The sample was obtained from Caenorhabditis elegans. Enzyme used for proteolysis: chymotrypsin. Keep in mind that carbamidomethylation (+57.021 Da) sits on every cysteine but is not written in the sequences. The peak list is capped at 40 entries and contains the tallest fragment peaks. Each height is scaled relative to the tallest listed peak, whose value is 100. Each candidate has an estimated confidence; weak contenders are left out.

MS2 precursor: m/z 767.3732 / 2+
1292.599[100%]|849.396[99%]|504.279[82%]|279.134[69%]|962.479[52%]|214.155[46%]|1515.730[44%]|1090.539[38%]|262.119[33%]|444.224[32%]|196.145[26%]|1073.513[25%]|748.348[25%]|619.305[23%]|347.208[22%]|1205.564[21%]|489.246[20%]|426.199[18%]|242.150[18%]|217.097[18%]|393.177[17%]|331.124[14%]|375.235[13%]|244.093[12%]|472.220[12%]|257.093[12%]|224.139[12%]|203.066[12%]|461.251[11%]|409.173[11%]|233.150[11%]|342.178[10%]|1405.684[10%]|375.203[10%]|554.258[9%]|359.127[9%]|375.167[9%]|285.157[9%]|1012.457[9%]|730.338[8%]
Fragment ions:
ion	m/z
int(SD)	203.066
a2	214.155
b2-H2O	224.139
b2	242.150
int(DQ)	244.093
int(SDQ)	331.124
y3	375.235
b4-H2O	426.199
y4	504.279
b5-H2O	554.258
y5	619.305
y6-H2O	730.338
y6	748.348
y7	849.396
y8	962.479
b9-H2O	1012.457
y9-NH3	1073.513
y9	1090.539
y10	1205.564
y11	1292.599
y12	1405.684
Peptide: QLSDQLTEDERSL
Reliability: 99%
Chemical formula: C62H104N18O27
Calculated mass: 1532.7318 Da
Explained intensity: 63%
Bond coverage: 10 of 12
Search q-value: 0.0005
From protein: Probable glutaryl-CoA dehydrogenase, mitochondrial (F54D5.7, Q20772)
Residues the ladder does not order: R11-L13